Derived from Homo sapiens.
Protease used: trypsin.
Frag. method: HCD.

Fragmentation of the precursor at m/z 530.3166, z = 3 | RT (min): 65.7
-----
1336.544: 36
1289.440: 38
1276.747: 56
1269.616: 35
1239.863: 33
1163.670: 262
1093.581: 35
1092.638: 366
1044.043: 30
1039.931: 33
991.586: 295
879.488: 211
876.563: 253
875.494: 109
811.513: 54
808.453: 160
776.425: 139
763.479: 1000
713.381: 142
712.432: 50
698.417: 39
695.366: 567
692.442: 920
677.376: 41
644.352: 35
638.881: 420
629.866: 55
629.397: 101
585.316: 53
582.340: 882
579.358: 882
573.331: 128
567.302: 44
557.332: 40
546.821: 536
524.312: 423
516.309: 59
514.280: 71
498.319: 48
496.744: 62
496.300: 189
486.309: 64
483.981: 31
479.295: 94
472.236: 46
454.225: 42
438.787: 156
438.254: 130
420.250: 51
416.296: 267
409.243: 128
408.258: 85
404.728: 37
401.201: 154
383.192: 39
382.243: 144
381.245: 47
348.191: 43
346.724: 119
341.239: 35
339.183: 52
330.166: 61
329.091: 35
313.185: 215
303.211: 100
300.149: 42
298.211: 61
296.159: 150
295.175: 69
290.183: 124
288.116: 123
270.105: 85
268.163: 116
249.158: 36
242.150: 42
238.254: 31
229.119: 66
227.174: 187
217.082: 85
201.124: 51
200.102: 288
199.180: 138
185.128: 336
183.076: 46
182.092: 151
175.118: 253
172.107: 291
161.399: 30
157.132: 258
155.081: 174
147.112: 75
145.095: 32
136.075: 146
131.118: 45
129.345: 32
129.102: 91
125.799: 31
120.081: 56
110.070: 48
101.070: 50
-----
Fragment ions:
175.12	y1+
303.21	y2+
416.30	y3+
579.36	y4+
290.18	y4++
692.44	y5+
346.72	y5++
763.48	y6+
382.24	y6++
876.56	y7+
438.79	y7++
991.59	y8+
496.30	y8++
1092.64	y9+
546.82	y9++
1163.67	y10+
582.34	y10++
1276.75	y11+
638.88	y11++
200.10	b2+
313.19	b3+
713.38	b7+
573.33	y10-H2O++
182.09	b2-H2O+
183.08	b2-NH3+
295.18	b3-H2O+
296.16	b3-NH3+
408.26	b4-H2O+
409.24	b4-NH3+
479.30	b5-H2O+
695.37	b7-H2O+
808.45	b8-H2O+
879.49	b9-H2O+
101.07	a1+
172.11	a2+
524.31	parent-H2O+++
157.13	internal-AI-CO
185.13	internal-AI
199.18	internal-IL-CO
201.12	internal-DL-CO
217.08	internal-TD
227.17	internal-IL
229.12	internal-DL
270.11	internal-ATD-H2O
288.12	internal-ATD
298.21	internal-AIL
330.17	internal-TDL
348.19	internal-ALY
401.20	internal-LATD
136.08	immonium Y
Proposed sequence: QAILATDLALYIKR - high
Mods: none
Elemental formula: C73H125N19O20
Monoisotopic mass: 1587.9348 Da
Precursor error: -4.3 ppm
Matched intensity: 82%
Observed mass: 1587.928 Da